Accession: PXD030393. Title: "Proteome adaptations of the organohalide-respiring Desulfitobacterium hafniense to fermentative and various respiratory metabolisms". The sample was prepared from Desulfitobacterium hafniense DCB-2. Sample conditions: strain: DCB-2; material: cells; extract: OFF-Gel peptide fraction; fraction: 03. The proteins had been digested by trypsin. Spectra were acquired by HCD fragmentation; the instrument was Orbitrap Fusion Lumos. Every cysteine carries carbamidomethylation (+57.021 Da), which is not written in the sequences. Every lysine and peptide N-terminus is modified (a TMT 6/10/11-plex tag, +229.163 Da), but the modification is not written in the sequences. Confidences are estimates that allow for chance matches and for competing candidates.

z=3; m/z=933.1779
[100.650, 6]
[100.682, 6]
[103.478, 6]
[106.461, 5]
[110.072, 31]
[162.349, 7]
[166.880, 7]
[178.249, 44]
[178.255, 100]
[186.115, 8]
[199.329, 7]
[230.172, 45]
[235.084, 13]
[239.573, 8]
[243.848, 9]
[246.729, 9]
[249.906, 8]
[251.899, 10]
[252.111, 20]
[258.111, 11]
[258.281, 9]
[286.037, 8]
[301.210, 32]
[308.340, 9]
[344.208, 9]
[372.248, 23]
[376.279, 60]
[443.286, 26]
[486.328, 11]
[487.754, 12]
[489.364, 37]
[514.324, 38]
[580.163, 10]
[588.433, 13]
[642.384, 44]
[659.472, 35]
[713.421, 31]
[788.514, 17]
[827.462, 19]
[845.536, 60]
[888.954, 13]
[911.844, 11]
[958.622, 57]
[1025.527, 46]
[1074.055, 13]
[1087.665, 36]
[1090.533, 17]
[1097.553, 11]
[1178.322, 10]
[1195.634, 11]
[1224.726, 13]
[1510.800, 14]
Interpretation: AAAAQANM[Oxidation]DIGSLNHEIGEAVIK [99%]
Modified residues: oxidation on M8
Mass error: +9.8 ppm
Matched intensity: 65%
Bond coverage: 16 of 22
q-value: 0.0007
Protein match: Aspartate ammonia-lyase (Dhaf_4355, B8FVF8)
Species: Desulfitobacterium hafniense
Neutral mass: 2796.512 Da
Order taken from the database: M8-N14
Interpreted peaks: immonium H = 110.072, intact tag = 230.172, internal NH = 252.111, internal GEA = 258.111, b1 = 301.210, b2 = 372.248, y1 = 376.279, b3 = 443.286, a4 = 486.328, y2 = 489.364, b4 = 514.324, y3 = 588.433, b5 = 642.384, y4 = 659.472, b6 = 713.421, y5 = 788.514, b7 = 827.462, y6 = 845.536, p-CH4SO^3 = 911.844, y7 = 958.622, b9-CH4SO = 1025.527, y8 = 1087.665, b11-CH4SO = 1195.634, y9 = 1224.726